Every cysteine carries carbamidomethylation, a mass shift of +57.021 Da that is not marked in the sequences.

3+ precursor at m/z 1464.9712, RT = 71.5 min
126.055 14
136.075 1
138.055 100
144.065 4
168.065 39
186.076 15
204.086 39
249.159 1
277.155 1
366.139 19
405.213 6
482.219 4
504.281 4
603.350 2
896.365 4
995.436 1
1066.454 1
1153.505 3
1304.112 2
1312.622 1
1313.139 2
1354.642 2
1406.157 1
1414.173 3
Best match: unassigned

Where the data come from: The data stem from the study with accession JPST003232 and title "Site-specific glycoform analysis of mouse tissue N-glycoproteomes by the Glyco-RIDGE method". This one is from Mus musculus. The study maps site-specific N-glycoforms across six mouse tissues (kidney, liver, pancreas, spleen, stomach, testis) to compare glycan heterogeneity between tissues. It uses an MS1-based glycopeptide detection method (Glyco-RIDGE). Glycopeptides were desialylated and some were fractionated on reversed-phase (ODS) before LC-MS. Recorded for this sample: material: pancreas. Proteins were subjected to digestion with trypsin. The measurements were made on LTQ Orbitrap Velos.